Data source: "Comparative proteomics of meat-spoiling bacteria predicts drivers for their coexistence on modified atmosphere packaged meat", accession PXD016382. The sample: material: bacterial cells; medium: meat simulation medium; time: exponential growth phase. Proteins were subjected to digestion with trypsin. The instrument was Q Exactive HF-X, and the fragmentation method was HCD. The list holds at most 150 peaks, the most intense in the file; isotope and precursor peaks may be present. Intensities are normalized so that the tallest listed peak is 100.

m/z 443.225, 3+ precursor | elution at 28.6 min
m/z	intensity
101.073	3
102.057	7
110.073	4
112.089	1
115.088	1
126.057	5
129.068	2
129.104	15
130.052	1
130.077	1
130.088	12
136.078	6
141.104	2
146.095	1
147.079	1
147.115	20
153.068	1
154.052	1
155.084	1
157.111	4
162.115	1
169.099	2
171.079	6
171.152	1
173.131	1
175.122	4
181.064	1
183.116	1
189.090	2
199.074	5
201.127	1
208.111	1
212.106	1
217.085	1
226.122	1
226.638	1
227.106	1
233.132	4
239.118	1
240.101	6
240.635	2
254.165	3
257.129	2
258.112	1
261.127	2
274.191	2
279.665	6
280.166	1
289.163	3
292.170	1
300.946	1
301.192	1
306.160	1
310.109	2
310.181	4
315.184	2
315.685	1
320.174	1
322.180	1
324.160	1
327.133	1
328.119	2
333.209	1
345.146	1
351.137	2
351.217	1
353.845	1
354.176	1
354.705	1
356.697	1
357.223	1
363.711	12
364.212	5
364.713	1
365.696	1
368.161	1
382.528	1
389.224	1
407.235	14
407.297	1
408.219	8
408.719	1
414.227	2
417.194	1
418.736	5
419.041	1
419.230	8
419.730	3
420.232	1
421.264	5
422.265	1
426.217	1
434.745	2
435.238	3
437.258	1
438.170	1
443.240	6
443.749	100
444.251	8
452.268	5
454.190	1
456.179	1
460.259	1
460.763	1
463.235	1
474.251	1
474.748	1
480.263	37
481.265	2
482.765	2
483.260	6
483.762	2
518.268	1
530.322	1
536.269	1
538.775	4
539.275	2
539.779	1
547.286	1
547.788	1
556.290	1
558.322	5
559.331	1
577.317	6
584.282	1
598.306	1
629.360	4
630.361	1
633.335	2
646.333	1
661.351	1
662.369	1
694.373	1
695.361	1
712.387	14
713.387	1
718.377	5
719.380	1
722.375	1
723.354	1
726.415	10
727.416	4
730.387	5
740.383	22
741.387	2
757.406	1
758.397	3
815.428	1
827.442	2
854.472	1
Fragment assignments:
mz,ion
175.122,y1 +R
274.191,y2 +V
421.264,y3 +F
558.322,y4 +H
279.665,y4^2
629.360,y5 +A
315.184,y5^2
726.415,y6 +P
363.711,y6^2
854.472,y7 +Q
556.290,y9^2 +EQ
217.085,b2 +ES
157.111,y1-18
419.230,y7-17^2
483.260,y8-17^2
547.286,y9-18^2
199.074,b2-18
328.119,b3-18
456.179,b4-18
102.057,a1
189.090,a2
306.160,internal PAH
327.133,internal SEQ-18
345.146,internal SEQ
101.073,imm. Q
110.073,imm. H
112.089,imm. R-17
280.166,y4^2 iso1
315.685,y5^2 iso1
364.212,y6^2 iso1
364.713,y6^2 iso2
419.730,y7-17^2 iso1
420.232,y7-17^2 iso2
422.265,y3 iso1
483.762,y8-17^2 iso1
547.788,y9-18^2 iso1
630.361,y5 iso1
727.416,y6 iso1
Suggested sequence: ESEQQPAHFVR
Estimated confidence: high
Close rivals: none in contention
Formula: C57H86N18O19
Share of listed intensity explained: 22%
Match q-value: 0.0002
Protein match: Cd(2+)-exporting ATPase (cadA, A0A7Z8CZW0)
Protein's organism: Carnobacterium divergens
Measured neutral mass: 1326.653 Da
Residues whose order the peaks leave open: E1-S2, E3-Q4